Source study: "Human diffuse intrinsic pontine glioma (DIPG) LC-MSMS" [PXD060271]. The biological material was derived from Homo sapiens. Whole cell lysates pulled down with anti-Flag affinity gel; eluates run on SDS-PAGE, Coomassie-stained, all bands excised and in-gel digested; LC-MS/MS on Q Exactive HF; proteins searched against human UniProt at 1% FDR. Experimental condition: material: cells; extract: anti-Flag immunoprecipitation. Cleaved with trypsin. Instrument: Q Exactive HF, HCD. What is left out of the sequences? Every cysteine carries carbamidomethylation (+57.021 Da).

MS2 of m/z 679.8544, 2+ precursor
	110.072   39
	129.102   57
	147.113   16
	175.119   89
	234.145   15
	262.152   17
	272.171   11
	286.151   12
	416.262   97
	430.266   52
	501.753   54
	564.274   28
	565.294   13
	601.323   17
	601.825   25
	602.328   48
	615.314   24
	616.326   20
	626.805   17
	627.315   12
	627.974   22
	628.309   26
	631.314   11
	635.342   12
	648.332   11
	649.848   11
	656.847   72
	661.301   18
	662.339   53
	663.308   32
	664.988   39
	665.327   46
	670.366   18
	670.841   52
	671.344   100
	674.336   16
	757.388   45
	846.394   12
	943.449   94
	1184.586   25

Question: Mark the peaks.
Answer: 175.119: y1 | 416.262: y3 | 602.328: y5 | 846.394: y7 | 501.753: y8++ | 757.388: b6 | 943.449: b8 | 1184.586: b10 | 286.151: y2-NH3 | 670.841: parent-H2O++ | 671.344: parent-NH3++

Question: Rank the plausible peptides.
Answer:
1. LKDREDADIQR, probability 99%

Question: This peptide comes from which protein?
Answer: General transcription factor 3C polypeptide 1 (GTF3C1, Q12789), residues 1819 to 1829.

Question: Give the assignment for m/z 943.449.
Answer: The ion at m/z 943.449 is b8, corresponding to the first 8 residues (LKDREDAD), charge 1+.

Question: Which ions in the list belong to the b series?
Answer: b6, b8 and b10.

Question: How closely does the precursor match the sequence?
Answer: Theory gives m/z 679.8548; the error is then -0.5 ppm.